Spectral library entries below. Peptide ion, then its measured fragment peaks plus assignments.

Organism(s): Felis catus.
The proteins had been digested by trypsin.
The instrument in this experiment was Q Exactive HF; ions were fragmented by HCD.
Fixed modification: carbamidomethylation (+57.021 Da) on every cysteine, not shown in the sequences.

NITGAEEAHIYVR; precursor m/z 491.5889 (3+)
69.071 4
70.066 16
72.082 11 imm V
74.061 7 imm T
75.056 10
84.045 5 imm E-H2O
84.081 23
86.097 100 imm L/I
88.040 6
101.071 3
102.055 6 imm E
104.053 5
110.072 26 imm H
120.081 5
129.102 25
130.086 3
136.076 6 imm Y
141.102 5
143.118 63
147.113 8
155.118 7
159.076 9 internal TG
159.092 4
171.112 8
175.119 11 y1
183.113 5
195.088 3
200.139 22 a2
208.314 5
217.137 4
226.155 6
230.113 4 internal TGA
244.165 19
258.145 3
437.250 5 y3
454.302 4
550.335 5 y4
687.394 5 y5
758.428 4 y6
887.463 3 y7
ID confidence: confident